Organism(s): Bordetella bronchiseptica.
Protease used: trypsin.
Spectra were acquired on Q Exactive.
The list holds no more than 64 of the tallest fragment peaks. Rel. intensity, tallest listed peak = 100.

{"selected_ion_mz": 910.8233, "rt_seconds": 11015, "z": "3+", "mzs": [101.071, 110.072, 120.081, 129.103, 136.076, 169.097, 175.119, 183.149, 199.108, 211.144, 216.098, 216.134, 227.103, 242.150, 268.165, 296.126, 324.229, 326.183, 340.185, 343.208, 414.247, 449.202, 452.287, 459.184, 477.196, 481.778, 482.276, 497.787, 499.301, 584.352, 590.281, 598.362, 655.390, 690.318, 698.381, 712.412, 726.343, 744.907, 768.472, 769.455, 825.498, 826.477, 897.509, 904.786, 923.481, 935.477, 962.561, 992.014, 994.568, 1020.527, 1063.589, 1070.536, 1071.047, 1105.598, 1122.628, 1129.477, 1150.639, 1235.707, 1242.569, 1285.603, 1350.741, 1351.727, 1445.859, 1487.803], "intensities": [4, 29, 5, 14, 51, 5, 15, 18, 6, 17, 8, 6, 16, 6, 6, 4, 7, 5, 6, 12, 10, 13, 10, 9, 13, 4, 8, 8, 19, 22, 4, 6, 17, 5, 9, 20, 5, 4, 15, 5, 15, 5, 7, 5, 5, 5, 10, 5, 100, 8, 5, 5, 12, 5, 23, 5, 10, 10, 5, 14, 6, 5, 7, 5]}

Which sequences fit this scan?
- TNSKPAVAGNTDEPLLQPELAGLAPAR [high]

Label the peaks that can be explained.
101.071 immonium Q | 175.119 y1 | 216.098 b2 | 242.150 internal-AVA | 268.165 internal-PAV | 324.229 internal-PLL | 326.183 y3-NH3 | 340.185 internal-EPL | 343.208 y3 | 414.247 y4 | 452.287 internal-PLLQ | 497.787 y10^2+ | 584.352 y6 | 655.390 y7 | 698.381 b7 | 768.472 y8 | 897.509 y9 | 994.568 y10 | 1105.598 y11-NH3 | 1122.628 y11 | 1235.707 y12 | 1285.603 b13 | 1445.859 y14